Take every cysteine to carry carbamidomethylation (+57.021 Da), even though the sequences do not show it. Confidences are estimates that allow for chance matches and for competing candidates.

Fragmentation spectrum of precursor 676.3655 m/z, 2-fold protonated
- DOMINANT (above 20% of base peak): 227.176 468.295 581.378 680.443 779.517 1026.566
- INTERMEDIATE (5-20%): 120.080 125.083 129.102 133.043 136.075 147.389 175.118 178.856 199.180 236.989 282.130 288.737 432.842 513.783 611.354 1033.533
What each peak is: 175.12 -> y1 | 468.30 -> y4 | 581.38 -> y5 | 680.44 -> y6 | 779.52 -> y7
Match: EDDNVVVLPPVR
Estimated confidence: fairly confident, 90%
Alternative assignments: none
Modified residues: none | Formula: C59H98N16O20 | Monoisotopic mass: 1350.7143 Da | Cleavages seen: 5 of 11 | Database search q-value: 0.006 | Protein match: Ribosome biogenesis protein BRX1 homolog (LOC113495473, A0A7E5VP27) | Species: Trichoplusia ni | Neutral mass: 1350.716 Da

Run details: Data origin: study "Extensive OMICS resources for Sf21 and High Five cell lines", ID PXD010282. Organisms in this study: Spodoptera frugiperda and Trichoplusia ni. Experimental condition: strain: High Five; material: cells; extract: tryptic peptides, high pH reversed-phase prefractionated; method: MaxQuant Andromeda peak list, HCD FTMS. The proteins were cleaved with trypsin. Multiply charged fragments may be listed at their singly charged m/z, since the data were charge-deconvoluted.